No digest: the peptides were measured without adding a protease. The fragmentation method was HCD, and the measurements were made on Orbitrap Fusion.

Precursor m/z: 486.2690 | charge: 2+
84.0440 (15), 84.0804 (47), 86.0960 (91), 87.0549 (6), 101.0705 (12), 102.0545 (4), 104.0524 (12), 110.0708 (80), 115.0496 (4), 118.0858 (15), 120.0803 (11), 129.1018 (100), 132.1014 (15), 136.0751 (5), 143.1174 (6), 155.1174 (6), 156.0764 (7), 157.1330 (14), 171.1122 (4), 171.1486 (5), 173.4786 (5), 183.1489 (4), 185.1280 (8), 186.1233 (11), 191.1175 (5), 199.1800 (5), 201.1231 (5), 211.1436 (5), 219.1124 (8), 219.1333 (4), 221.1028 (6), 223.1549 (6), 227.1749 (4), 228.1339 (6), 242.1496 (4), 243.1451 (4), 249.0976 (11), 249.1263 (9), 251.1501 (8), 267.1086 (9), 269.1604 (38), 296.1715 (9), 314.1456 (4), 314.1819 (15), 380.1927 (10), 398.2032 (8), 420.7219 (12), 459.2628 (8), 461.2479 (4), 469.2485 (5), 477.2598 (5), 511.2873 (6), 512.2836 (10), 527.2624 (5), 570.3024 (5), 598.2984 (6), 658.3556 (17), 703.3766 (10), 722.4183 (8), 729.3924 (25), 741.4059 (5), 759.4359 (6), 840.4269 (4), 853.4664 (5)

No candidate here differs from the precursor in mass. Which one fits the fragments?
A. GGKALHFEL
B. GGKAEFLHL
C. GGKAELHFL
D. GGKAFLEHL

Candidate D, GGKAFLEHL.

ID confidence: 0.99
Matched peaks: 132.1014 y1 | 269.1604 y2 | 398.2032 y3 | 511.2873 y4 | 658.3556 y5 | 729.3924 y6 | 115.0496 b2 | 243.1451 b3 | 314.1819 b4 | 461.2479 b5 | 703.3766 b7 | 420.7219 b8++ | 251.1501 y2-H2O | 380.1927 y3-H2O | 296.1715 b4-H2O | 87.0549 a2 | 477.2598 precursor-H2O++ | 186.1233 internal GK | 191.1175 internal AF-CO | 219.1124 internal AF | 249.0976 internal EH-H2O | 267.1086 internal EH | 527.2624 internal FLEH | 84.0440 imm. E-H2O | 84.0804 imm. K-NH3 | 86.0960 imm. L/I | 102.0545 imm. E | 110.0708 imm. H | 120.0803 imm. F